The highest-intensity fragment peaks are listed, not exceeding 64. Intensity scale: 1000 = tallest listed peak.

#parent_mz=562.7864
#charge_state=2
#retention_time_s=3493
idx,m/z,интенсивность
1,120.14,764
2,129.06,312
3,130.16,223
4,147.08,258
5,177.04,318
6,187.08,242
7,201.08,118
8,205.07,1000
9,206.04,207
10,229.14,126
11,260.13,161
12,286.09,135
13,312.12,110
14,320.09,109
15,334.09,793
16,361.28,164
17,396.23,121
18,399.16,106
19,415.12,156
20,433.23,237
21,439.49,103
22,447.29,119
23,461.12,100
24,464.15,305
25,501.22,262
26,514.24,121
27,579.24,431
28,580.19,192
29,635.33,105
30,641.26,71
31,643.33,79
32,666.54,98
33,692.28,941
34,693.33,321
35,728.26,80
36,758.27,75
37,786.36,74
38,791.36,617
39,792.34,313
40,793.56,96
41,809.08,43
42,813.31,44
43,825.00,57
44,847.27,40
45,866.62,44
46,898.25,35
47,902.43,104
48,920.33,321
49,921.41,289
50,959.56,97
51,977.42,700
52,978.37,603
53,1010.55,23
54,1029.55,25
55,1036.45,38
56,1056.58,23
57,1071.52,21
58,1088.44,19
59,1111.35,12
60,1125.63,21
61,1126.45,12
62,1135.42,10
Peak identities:
- 147.08: y1
- 260.13: y2
- 361.28: y3
- 464.15: y4
- 579.24: y5
- 692.28: y6
- 791.36: y7
- 396.23: y7++
- 920.33: y8
- 977.42: y9
- 205.07: b2
- 334.09: b3
- 433.23: b4
- 129.06: y1-H2O
- 902.43: y8-H2O
- 187.08: b2-H2O
- 415.12: b4-H2O
- 643.33: b6-H2O
- 847.27: b8-H2O
- 177.04: a2
- 580.19: y5 isotope
- 693.33: y6 isotope
- 792.34: y7 isotope
Leading candidate: FGEVLDCTIK (prob. 85%); FGEVLDCTLK (prob. 15%)
Leucine and isoleucine cannot be told apart here.
Modified residues: none
Chemical formula: C50H81N11O16S
Calculated mass: 1123.5583 Da
Precursor mass error: -0.1 ppm
Explained intensity: 64%
Bonds covered: 9 of 9
Stretches of unproven order: none

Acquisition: Material from Xenopus laevis was analysed. The study asks why the histone variant H3.3, and in particular its serine 31, is required for Xenopus gastrulation. Biotinylated H3.3 N-terminal tail peptides (wild type, S31A, phospho-mimic S31D) were used as baits in pull-downs from interphase or mitotic Xenopus egg extracts to identify proteins attracted or repelled by the S31 change. Conditions of this sample: material: egg extract; extract: biotinylated H3.3 N-terminal tail peptide pull-down, streptavidin beads. Protein digestion was performed with trypsin. The measurements used Orbitrap Fusion as the mass spectrometer and HCD for fragmentation. Expect fragment mass errors of up to 0.5 m/z.